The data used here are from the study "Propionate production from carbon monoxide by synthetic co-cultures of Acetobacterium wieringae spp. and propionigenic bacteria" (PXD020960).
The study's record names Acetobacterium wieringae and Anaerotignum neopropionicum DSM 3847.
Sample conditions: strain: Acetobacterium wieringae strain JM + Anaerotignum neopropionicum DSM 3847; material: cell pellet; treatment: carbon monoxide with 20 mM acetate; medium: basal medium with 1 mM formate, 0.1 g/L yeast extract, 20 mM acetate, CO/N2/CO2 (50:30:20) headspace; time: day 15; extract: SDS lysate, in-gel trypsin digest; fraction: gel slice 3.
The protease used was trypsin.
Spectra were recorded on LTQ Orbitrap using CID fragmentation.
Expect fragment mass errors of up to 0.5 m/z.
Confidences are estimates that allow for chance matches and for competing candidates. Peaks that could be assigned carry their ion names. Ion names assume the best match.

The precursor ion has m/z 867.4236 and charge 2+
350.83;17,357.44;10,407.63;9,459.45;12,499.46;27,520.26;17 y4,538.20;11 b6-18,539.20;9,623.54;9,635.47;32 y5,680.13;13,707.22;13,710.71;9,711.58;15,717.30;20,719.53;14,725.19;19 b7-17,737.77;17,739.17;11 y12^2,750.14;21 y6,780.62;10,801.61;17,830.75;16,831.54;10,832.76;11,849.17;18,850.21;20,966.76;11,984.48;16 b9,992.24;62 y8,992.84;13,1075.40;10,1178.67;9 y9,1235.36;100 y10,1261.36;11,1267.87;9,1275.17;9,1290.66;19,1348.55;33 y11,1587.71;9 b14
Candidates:
  GAEQLGWELDDLM[Oxidation]IK 0.99
Modified residues: oxidation on M13 | Formula: C76H120N18O26S | Monoisotopic mass: 1732.8342 Da | Precursor mass error: -0.9 ppm | Share of listed intensity explained: 47% | Bond coverage: 9 of 14 | Source protein: Hydrolase (CLNEO_16150, A0A136WEW0) | Residues: 161-175 | Taxon: Anaerotignum neopropionicum | Precursor neutral mass: 1732.833 Da